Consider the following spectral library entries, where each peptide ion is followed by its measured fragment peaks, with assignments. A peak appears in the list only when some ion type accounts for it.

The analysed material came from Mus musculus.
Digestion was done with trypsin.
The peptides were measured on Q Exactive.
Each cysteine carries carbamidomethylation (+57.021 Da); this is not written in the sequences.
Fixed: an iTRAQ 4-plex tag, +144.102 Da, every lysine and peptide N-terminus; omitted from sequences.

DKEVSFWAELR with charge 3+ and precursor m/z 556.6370
120.081 48 F immonium
145.108 28 cleaved tag
159.092 68 W immonium
175.119 74 y1
288.203 85 y2
331.192 100 b3 2+
380.727 34 b4 2+
402.247 19 int(KE)
415.237 34 b5-H2O 2+
424.242 34 b5 2+
488.283 65 y4
661.378 22 b3
674.363 69 y5
821.432 32 y6
829.466 23 b5-H2O
908.463 53 y7
Confidence in the match: confident, 99%

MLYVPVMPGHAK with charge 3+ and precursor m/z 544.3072
104.053 14 M immonium
110.071 43 H immonium
136.076 18 Y immonium
145.108 41 cleaved tag
197.129 18 int(VP)
250.159 35 y3 2+
278.670 14 y4 2+
291.215 66 y1
327.196 28 y5 2+
362.252 58 y2
389.234 21 b2
499.312 20 y3
524.302 24 a3
552.298 90 b3
556.333 22 y4
623.371 13 a4
651.367 100 b4
653.386 60 y5
Confidence in the match: confident, 99%